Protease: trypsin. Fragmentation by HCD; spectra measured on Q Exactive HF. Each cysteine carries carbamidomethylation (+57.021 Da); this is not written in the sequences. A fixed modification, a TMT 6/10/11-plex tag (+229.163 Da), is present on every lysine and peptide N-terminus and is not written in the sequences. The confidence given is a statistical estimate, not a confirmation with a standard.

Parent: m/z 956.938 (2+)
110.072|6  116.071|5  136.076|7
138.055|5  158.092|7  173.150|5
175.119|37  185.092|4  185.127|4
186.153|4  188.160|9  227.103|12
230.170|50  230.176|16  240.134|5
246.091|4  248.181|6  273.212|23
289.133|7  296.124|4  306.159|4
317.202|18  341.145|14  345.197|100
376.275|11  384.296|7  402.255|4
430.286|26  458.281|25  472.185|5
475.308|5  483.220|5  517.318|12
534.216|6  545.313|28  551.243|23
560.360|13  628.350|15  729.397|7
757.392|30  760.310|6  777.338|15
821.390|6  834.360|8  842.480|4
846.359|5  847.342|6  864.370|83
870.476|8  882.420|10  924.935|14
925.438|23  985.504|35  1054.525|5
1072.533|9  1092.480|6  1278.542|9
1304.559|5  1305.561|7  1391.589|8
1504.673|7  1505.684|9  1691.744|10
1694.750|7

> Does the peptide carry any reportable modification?
Yes, namely oxidation on M4.

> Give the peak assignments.
ion	m/z
y1	175.119
y2	306.159
y4	551.243
y6	777.338
y7	864.370
y9	1092.480
b1	345.197
b2	458.281
b3	545.313
b5	821.390
y1-NH3	158.092
y2-NH3	289.133
y4-NH3	534.216
y6-NH3	760.310
y7-H2O	846.359
y7-NH3	847.342
y11-CH4SO	1304.559
y12-CH4SO	1391.589
y13-CH4SO	1504.673
b4-CH4SO	628.350
b5-CH4SO	757.392
b6-CH4SO	870.476
b7-CH4SO	985.504
b8-CH4SO	1072.533
a1	317.202
a2	430.286
a3	517.318
p-CH4SO++	924.935
internal SP	185.092
internal PE	227.103
internal NM	246.091
internal PEN	341.145
internal PENM	472.185
whole tag	230.170
p-CH4SO++ M+1	925.438
y11-CH4SO M+1	1305.561
y13-CH4SO M+1	1505.684

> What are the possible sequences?
1. DISM[Oxidation]EIDSPENMMR - 0.99

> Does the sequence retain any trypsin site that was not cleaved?
No site was missed.

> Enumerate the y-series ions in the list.
y1, y2, y4, y6, y7 and y9.